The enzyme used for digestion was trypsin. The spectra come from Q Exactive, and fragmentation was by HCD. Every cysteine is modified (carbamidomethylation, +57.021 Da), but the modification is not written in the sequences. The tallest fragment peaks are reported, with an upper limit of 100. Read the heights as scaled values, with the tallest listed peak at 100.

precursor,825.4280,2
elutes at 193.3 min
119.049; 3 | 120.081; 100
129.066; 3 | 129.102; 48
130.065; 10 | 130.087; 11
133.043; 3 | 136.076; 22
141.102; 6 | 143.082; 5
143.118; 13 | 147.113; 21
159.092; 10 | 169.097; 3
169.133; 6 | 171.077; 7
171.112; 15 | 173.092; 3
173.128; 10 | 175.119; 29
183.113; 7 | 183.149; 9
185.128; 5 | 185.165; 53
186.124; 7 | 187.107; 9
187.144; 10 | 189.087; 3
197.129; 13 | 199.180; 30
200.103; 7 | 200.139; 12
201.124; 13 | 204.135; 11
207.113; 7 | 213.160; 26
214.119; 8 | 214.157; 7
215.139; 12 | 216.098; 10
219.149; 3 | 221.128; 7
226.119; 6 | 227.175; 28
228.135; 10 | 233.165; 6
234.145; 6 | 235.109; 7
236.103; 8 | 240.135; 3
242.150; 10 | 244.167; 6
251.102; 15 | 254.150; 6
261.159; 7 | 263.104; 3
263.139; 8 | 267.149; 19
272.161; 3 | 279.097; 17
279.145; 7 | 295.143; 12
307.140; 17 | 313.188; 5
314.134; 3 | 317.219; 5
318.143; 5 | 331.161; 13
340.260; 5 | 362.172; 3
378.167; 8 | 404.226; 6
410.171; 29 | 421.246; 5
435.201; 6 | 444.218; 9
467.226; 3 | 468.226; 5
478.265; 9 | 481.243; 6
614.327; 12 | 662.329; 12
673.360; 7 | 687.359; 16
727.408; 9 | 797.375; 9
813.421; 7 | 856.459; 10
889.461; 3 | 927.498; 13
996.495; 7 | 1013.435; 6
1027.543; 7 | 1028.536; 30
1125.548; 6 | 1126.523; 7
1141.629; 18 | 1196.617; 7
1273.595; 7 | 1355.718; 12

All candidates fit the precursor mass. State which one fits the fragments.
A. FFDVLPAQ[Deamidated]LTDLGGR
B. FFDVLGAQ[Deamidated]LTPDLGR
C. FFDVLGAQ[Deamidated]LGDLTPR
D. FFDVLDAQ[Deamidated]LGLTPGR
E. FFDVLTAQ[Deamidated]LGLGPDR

E fits best. Tally of matched b and y ions: 6 for A, 6 for B, 6 for C, 6 for D and 11 for E.

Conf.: almost certain
Peak assignments:
  120.081 immonium F
  175.119 y1
  228.135 int(GLG)
  267.149 a2
  295.143 b2
  362.172 int(FDV)
  410.171 b3
  444.218 y4
  614.327 y6
  727.408 y7
  856.459 y8
  927.498 y9
  1028.536 y10
  1141.629 y11
  1355.718 y13